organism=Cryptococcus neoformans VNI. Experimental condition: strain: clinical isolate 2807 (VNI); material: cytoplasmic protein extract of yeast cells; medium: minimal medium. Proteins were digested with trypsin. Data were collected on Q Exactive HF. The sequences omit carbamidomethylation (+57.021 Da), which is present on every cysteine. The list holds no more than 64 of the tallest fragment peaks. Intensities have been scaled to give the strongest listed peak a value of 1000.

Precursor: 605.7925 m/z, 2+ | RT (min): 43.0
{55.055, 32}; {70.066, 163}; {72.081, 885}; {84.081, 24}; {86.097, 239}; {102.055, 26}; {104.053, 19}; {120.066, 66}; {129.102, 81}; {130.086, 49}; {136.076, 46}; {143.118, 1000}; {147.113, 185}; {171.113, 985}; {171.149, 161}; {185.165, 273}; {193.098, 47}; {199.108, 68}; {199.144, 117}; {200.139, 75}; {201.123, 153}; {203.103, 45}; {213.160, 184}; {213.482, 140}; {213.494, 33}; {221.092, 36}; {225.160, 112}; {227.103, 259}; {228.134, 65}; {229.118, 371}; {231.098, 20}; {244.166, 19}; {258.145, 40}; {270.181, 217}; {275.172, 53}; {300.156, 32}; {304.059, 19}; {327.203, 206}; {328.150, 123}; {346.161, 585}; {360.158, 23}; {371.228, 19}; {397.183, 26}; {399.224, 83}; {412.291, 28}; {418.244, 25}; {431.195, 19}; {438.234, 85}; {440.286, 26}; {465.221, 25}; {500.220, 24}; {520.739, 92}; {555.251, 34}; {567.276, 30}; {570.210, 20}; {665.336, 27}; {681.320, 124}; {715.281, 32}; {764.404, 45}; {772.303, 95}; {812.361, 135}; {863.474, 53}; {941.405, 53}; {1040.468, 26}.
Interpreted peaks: y1 +K at 147.113 | y2 +Q at 275.172 | y3 +Y at 438.234 | y4 +E at 567.276 | y5 +N at 681.320 | y6 +M at 812.361 | y7 +E at 941.405 | y8 +V at 1040.468 | y8^2+ at 520.739 | b2 +AV at 171.113 | b3 +V at 270.181 | b4 +E at 399.224 | y1-H2O at 129.102 | y1-NH3 at 130.086 | y2-NH3 at 258.145 | a2 at 143.118 | a4 at 371.228 | internal-VV-CO at 171.149 | internal-VV at 199.144 | internal-VE-CO at 201.123 | internal-VE at 229.118 | internal-VEM at 360.158 | immonium V at 72.081 | immonium K-NH3 at 84.081 | immonium E at 102.055 | immonium M at 104.053 | immonium Y at 136.076
Rank 1: AVVEMNEYQK, 99%
Precursor error: +0.4 ppm; Explained intensity: 60%; Backbone bonds with an ion: 8 of 9; Measured neutral mass: 1209.570 Da; Stretches of unproven order: A1-V2